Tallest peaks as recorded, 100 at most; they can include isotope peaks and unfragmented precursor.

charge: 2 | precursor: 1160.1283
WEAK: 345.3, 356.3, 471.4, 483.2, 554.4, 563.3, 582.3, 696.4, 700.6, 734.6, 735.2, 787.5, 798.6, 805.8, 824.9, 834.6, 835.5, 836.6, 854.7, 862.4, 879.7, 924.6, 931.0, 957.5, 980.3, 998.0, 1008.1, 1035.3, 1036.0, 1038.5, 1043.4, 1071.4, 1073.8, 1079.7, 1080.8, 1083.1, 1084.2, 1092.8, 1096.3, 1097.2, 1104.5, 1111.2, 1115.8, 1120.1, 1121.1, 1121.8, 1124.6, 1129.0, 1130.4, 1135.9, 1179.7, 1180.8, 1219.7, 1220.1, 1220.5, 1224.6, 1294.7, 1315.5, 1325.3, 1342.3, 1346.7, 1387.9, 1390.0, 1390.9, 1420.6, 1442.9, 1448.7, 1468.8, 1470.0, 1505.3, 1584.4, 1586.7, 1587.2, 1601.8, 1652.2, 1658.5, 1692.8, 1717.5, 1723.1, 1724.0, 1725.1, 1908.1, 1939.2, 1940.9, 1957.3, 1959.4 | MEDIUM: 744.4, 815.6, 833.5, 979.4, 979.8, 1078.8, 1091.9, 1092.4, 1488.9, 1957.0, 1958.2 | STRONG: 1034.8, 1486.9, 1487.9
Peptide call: HPQPHHVPPLTPQPPATLQAR (90%)
Mods: none
Elemental formula: C105H163N33O27
Bond coverage: 7 of 20
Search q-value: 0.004
Organism: Mus musculus
Residues whose order the peaks leave open: P2-Q3, P4-H5, H6-V7, P9-L10, P12-R21
What each peak is: y14 at 1486.9; y14 isotope at 1487.9; y18^2 at 979.4; y10 at 1078.8; y18 at 1957.0; y20^2 at 1091.9; b7-18 at 815.6; y14^2 at 744.4; b7 at 833.5; b3-18 at 345.3; y14-17 at 1470.0; y8-18 at 835.5; y16 at 1723.1; y13 at 1390.0; b7 isotope at 834.6; y10 isotope at 1079.7; y3-18 at 356.3; y16 isotope at 1724.0; y18-18 at 1939.2; b13-18 at 1448.7; y11 at 1179.7; y13 isotope at 1390.9; y14-18 at 1468.8

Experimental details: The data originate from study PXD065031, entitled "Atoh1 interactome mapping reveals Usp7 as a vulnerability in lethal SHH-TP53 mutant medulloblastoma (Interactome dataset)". The origin of the sample is Mus musculus. Sample conditions: material: SHH medulloblastoma tumor; health: SHH medulloblastoma; extract: Flag/HA tandem affinity purification, on-bead trypsin digest. Protease for the digest: trypsin. Mass spectrometer: LTQ Orbitrap Velos. Fragmentation method: CID. Fragments were measured at unit resolution, so match them within 0.5 m/z.